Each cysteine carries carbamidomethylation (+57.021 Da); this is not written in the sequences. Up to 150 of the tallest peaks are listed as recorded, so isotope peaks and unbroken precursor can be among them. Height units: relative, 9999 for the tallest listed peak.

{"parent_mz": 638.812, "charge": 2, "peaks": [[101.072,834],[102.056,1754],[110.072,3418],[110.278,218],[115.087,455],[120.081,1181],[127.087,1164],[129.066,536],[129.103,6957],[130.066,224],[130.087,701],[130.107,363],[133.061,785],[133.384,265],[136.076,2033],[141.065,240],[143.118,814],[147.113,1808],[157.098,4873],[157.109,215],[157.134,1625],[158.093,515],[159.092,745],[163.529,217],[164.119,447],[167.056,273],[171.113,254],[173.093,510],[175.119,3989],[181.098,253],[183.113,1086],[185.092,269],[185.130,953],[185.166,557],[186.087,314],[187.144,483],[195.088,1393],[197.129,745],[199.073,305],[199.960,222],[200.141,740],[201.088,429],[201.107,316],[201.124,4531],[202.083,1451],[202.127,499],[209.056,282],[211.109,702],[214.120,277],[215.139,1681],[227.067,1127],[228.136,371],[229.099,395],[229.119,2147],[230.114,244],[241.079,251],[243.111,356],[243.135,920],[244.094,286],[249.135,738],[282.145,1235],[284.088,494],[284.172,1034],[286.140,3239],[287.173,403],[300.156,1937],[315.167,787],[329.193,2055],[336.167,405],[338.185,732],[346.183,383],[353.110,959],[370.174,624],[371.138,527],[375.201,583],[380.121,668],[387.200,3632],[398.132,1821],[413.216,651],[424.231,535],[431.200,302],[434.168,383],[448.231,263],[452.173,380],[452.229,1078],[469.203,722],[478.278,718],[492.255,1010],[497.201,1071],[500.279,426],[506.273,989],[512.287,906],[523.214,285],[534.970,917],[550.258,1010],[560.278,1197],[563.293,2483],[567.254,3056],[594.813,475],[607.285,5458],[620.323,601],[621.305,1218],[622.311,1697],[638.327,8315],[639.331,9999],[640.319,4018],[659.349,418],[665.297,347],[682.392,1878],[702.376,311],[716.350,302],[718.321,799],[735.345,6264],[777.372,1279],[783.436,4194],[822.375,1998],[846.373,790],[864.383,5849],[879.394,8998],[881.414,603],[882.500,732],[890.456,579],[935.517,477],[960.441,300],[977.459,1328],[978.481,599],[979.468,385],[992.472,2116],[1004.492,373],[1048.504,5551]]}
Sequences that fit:
- EVALEQGYPDR	99%
Formula: C55H85N15O20; Monoisotopic mass: 1275.6095 Da; Matched intensity: 28%; Backbone bonds with an ion: 8 of 10; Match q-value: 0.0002; Organism: Enterobacter cloacae; Observed mass: 1275.609 Da
Peak annotations:
101.072: imm(Q)
102.056: a1
136.076: imm(Y)
157.109: y1-H2O
158.093: y1-NH3
175.119: y1
201.124: a2
202.127: a2 isotope
211.109: b2-H2O
229.119: b2
282.145: b3-H2O
300.156: b3
370.174: y3-NH3
387.200: y3
550.258: y4
607.285: y5
718.321: y6-NH3
735.345: y6
846.373: y7-H2O
864.383: y7
960.441: y8-NH3
1048.504: y9

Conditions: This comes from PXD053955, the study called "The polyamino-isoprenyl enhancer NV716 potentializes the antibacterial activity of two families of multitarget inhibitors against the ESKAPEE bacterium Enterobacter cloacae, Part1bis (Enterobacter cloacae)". Derived from Enterobacter cloacae. Sample conditions: strain: ATCC 23355; material: cell lysate; extract: streptavidin enrichment of click-labelled proteins. The digesting enzyme was trypsin. Run on Q Exactive Plus. Charge deconvolution was applied to those fragments whose charge was readable.